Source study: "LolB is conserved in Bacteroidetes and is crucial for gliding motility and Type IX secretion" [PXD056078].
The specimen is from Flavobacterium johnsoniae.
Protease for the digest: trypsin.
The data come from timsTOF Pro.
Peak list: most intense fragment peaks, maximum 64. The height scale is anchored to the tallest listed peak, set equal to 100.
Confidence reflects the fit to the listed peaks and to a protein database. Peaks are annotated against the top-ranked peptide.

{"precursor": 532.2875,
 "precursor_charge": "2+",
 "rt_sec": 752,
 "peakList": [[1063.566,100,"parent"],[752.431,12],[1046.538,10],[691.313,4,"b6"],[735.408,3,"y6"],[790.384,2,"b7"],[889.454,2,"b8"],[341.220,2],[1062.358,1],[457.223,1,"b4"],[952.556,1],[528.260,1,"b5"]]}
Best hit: RGDQAYVVR (confidence 0.90)
Mods: none; Formula: C45H74N16O14; Precursor error: +3.2 ppm; Intensity explained: 81%; Bond coverage: 6 of 8; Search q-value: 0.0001; Observed mass: 1062.560 Da